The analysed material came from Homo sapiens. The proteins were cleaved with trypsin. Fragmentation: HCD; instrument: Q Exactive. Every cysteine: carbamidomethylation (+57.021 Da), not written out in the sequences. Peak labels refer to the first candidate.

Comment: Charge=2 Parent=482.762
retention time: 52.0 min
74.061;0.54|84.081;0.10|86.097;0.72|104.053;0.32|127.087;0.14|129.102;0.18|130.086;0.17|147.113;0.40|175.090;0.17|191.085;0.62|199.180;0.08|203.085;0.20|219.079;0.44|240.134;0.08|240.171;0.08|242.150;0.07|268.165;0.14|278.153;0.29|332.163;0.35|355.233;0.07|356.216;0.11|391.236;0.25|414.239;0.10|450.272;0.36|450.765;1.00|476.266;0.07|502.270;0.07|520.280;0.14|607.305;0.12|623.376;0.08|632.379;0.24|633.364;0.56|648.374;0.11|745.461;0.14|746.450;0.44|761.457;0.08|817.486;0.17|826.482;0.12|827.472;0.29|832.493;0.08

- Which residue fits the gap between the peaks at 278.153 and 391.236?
  Gap: 113.083 | Match: leucine or isoleucine (L/I) | Residue mass: 113.084

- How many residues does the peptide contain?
  8 residues long.

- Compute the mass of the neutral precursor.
  Take the m/z, subtract 1.00728, multiply what remains by 2, and you get 963.509 Da.

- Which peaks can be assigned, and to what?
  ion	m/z
imm. K-NH3	84.081
imm. L/I	86.097
imm. M	104.053
y1-H2O	129.102
y1-NH3	130.086
y1	147.113
a2	191.085
b2	219.079
b3-CH4SO	268.165
y2	278.153
b3	332.163
internal ILQ(deam)	356.216
y3	391.236
precursor-CH4SO^2	450.765
y4-H2O	502.270
y4	520.280
b6-CH4SO	623.376
y5	633.364
y6	746.450
y7	817.486

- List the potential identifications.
  M(ox)AILQ(deam)IMK
Match probability: 0.99

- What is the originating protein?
  Transcription intermediary factor 1-beta (TRIM28, Q13263), residues 297 to 304.